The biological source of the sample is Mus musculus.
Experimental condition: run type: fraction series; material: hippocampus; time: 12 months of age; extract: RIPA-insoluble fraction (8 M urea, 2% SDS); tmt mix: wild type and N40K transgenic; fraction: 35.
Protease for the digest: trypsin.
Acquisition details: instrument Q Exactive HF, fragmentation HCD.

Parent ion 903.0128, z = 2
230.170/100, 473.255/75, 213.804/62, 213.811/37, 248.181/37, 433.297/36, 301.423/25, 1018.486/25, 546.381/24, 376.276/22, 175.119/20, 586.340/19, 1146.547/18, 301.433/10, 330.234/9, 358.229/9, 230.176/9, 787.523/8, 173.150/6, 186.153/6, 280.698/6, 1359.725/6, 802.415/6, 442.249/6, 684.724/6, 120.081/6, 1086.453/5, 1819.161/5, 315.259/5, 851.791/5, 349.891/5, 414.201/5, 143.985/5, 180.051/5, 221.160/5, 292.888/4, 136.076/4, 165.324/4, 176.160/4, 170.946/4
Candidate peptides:
  [+229.1629]-QDLSETDQLLGK[+229.1629] (0.99)
Modified residues: a TMT 6/10/11-plex tag on the N-terminus and a TMT 6/10/11-plex tag on K12
Formula: C72[13C]8H135N17[15N]2O27
Monoisotopic mass: 1803.9984 Da
Explained intensity: 53%
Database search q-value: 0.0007
Source protein: [F-actin]-monooxygenase MICAL1 (Mical1, Q8VDP3)
Peak identities:
y1 376.276
y2 433.297
y3 546.381
y5 787.523
b1 358.229
b2 473.255
b3 586.340
b5 802.415
b7 1018.486
b8 1146.547
a1 330.234
whole tag 230.170